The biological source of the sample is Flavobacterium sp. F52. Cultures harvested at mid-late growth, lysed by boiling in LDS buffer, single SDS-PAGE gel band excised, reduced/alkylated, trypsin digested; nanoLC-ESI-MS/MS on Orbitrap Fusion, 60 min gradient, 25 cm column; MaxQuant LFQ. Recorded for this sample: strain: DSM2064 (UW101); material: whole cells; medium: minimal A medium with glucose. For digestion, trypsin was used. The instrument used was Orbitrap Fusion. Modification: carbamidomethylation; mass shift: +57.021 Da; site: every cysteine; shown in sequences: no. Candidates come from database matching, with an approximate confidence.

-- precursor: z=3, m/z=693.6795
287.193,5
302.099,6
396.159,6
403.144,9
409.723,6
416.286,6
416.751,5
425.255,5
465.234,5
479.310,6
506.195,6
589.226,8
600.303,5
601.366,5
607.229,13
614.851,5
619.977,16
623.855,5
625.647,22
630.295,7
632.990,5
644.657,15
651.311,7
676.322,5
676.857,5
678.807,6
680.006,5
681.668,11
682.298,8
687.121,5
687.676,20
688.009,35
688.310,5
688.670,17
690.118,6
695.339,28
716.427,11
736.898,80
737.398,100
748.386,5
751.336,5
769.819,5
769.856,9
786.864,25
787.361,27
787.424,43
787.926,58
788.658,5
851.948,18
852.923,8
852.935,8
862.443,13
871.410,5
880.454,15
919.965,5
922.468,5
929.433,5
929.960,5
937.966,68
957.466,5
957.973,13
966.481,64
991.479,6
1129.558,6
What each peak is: {"internal-N[Deamidated]GE": 302.099, "internal-N[Deamidated]GET": 403.144, "y4": 416.286, "y9^2": 479.310, "b6-18": 589.226, "b6": 607.229, "y12-18^2": 614.851, "y12^2": 623.855, "y18^3": 625.647, "y19^3": 644.657, "b13^2": 682.298, "prec-18^3": 687.676, "prec-17^3": 688.009, "y7": 716.427, "y14^2": 736.898, "y14^2 isotope": 737.398, "y15^2": 787.424, "y15^2 isotope": 787.926, "y16^2": 851.948, "y17^2": 880.454, "b18-18^2": 929.433, "y18^2": 937.966, "y19-18^2": 957.466, "y19^2": 966.481}
Shortlist:
1. FGN[Deamidated]GETPESSDLKGDKLVGK (99%)
Error: -0.1 ppm
Matched intensity: 65%
Bond coverage: 10 of 19